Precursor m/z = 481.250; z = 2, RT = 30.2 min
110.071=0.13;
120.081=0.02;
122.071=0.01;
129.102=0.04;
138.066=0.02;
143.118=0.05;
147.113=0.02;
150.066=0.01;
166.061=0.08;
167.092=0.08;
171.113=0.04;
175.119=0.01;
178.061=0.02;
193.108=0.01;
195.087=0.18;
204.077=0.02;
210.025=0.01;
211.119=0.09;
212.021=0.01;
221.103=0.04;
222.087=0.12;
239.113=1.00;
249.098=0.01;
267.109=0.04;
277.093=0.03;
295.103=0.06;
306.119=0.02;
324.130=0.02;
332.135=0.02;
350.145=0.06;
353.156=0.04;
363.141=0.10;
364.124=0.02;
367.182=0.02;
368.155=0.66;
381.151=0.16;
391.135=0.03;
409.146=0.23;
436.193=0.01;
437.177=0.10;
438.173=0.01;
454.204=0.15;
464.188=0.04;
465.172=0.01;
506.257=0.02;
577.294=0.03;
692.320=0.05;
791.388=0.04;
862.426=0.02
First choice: VAVDASGQSK
Certainty: 90%
PTMs: none
Molecular formula: C39H68N12O16
Matched intensity: 8%
Bonds covered: 6 of 9
Neutral mass: 960.485 Da
Residues the ladder does not order: S6-S9
Annotated peaks: y1-H2O (129.102) | a2 (143.118) | y1 (147.113) | b2 (171.113) | y5 (506.257) | y6 (577.294) | y7 (692.320) | y8 (791.388) | y9 (862.426)

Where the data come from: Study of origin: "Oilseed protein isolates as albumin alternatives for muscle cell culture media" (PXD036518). Sample conditions: organism: Brassica napus; material: rapeseed protein isolate; extract: alkaline extraction, acid precipitation, soluble at pH 7.2, ultrafiltration 3 kDa. Enzyme: trypsin. Fragmentation by HCD; spectra measured on Orbitrap Exploris 480.